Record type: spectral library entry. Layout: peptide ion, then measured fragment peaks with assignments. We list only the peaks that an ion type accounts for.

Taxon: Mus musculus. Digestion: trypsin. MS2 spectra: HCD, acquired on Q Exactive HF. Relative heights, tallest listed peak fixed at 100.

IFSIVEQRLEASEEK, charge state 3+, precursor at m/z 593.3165
101.071[8] (imm Q)
102.056[7] (imm E)
120.081[70] (imm F)
129.102[22] (y1-H2O)
130.086[15] (y1-NH3)
147.113[31] (y1)
173.129[20] (int SI-CO)
201.123[15] (int SI)
229.120[4] (int VE)
233.165[72] (a2)
235.109[4] (int FS)
258.144[19] (y2-H2O)
261.159[23] (b2)
276.156[21] (y2)
330.180[10] (b3-H2O)
348.193[8] (b3)
387.187[5] (y3-H2O)
492.228[7] (y4)
545.279[11] (y9++)
563.266[11] (y5)
609.803[12] (y10++)
659.335[29] (y11++)
715.879[14] (y12++)
750.385[7] (y13-H2O++)
759.393[100] (y13++)
823.921[10] (y14-H2O++)
832.927[32] (y14++)
1089.551[5] (y9)
1218.594[6] (y10)
1317.656[5] (y11)
Est. probability: 99%

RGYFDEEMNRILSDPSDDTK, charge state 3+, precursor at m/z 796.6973
120.081[7] (imm F)
129.102[21] (y1-H2O)
130.086[10] (y1-NH3)
136.075[5] (imm Y)
147.113[16] (y1)
230.149[4] (y2-H2O)
248.160[31] (y2)
363.185[6] (y3)
415.145[5] (int DPSD)
639.286[13] (b5)
644.291[5] (y6-H2O)
649.785[4] (b10++)
662.299[42] (y6)
762.867[5] (b12++)
768.335[5] (b6)
790.695[7] (precursor-H2O+++)
791.025[15] (precursor-NH3+++)
806.377[4] (b13++)
855.381[9] (b14-NH3++)
863.895[100] (b14++)
875.403[5] (y15++)
897.363[4] (b7)
1013.451[12] (b17++)
1062.460[3] (b18-NH3++)
1070.963[33] (b18++)
1121.489[4] (b19++)
Est. probability: 99%